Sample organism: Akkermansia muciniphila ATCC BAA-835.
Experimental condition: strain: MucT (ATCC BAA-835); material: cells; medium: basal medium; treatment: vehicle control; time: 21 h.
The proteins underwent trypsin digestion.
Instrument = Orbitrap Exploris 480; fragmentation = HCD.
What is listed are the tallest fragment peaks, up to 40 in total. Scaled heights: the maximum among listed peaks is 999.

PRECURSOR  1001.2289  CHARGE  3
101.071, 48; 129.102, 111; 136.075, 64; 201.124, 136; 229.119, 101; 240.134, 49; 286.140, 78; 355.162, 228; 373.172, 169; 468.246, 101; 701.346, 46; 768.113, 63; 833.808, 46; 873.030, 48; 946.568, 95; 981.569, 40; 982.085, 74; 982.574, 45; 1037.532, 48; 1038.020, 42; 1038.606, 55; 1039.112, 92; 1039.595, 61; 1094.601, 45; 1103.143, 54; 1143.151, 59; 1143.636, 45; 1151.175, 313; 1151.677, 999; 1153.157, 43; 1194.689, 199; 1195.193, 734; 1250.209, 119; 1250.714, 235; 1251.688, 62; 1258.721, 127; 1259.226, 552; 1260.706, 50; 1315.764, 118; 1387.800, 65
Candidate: DLGSIQSPQNAFLLNLGLETLHLRVPR (90%)
Modifications: none
Calculated mass: 3000.6509 Da
Bond coverage: 7 of 26
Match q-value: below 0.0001
Source protein: O-acetylhomoserine/O-acetylserine sulfhydrylase (Amuc_0790, B2UQ89)
Measured neutral mass: 3000.665 Da
Order taken from the database: D1-L2, P8-Q9, N10-R27
Annotation: imm(Q) 101.07, a2 201.12, b2 229.12, b3 286.14, b4-H2O 355.16, b4 373.17, b5-H2O 468.25, b7 701.35, y18++ 1038.61, y18++ 13C 1039.11, y20++ 1151.18, y21++ 1194.69, y22-NH3++ 1250.21, y22-NH3++ 13C 1250.71, y22++ 1258.72